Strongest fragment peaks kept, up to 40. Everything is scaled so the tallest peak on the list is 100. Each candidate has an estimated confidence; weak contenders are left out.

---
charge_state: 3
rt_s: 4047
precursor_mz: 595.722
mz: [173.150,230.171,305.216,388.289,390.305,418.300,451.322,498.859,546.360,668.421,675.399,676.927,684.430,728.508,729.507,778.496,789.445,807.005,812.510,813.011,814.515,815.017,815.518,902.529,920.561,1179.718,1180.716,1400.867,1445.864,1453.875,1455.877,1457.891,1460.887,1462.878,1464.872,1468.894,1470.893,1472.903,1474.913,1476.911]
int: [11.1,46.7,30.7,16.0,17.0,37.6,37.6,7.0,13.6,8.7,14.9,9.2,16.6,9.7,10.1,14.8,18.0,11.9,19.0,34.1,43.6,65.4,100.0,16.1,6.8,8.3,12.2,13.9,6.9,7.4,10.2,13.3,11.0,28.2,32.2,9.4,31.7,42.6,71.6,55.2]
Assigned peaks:
mz,ion
451.322,y_1
498.859,y_3²⁺
684.430,y_6²⁺
418.300,b_1
546.360,b_2
675.399,b_3
789.445,b_4
902.529,b_5
390.305,a_1
305.216,tag ion
Leading candidate: (tmtpro)-LQENLK(tmtpro)K(tmtpro) [more likely than not]; alternatively (tmtpro)-IQENLK(tmtpro)K(tmtpro) [less likely]
These differ only by I and L, which have the same mass.
Precursor neutral mass: 1784.144 Da

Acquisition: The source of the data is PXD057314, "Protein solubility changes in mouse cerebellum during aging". The sample analysed here came from Mus musculus. Conditions of this sample: run type: fraction series; material: cerebellum; fraction: 20. The protease used was trypsin. The measurements used Orbitrap Exploris 480 as the mass spectrometer and HCD for fragmentation.